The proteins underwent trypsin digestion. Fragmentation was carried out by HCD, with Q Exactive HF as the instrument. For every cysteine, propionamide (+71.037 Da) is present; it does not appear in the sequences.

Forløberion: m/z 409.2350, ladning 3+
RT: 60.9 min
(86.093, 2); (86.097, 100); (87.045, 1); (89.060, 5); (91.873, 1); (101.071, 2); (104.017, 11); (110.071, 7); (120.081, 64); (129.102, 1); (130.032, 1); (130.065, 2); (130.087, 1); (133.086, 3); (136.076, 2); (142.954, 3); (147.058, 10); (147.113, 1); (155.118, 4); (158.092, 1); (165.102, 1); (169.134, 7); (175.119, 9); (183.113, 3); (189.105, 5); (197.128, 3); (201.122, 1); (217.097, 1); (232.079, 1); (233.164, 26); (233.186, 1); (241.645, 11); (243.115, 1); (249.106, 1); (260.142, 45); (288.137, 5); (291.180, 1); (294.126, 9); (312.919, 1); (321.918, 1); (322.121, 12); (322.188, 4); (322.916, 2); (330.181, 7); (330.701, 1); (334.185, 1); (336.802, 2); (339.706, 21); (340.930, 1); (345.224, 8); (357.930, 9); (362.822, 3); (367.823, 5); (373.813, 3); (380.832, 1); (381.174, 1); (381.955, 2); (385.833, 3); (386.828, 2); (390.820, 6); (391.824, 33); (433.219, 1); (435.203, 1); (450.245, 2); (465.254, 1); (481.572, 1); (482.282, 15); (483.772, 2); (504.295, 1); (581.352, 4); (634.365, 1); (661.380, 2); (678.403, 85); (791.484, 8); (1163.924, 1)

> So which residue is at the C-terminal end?
R, that is, arginine.

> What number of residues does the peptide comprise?
Residues: 10.

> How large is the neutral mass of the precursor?
M = (m/z − 1.00728) × 3 = 1224.683 Da.

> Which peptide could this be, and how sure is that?
LFCIPVHGIR (very strong, 99%)

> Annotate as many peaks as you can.
ion	m/z
imm L/I	86.097
imm H	110.071
imm F	120.081
y1-NH3	158.092
int. PV-CO	169.134
y1	175.119
int. PV	197.128
a2	233.164
y4²⁺	241.645
int. CI-CO	260.142
int. CI	288.137
y5²⁺	291.180
int. FC-CO	294.126
int. FC	322.121
int. PVH	334.185
y6²⁺	339.706
y3	345.224
b3	435.203
y4-NH3	465.254
y4	482.282
int. PVHGI	504.295
y5	581.352
y6-NH3	661.380
y6	678.403
y7	791.484

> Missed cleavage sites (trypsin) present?
No missed cleavages.

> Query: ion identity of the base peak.
The signal at m/z 86.097 is annotated imm L/I: the immonium ion of leucine or isoleucine.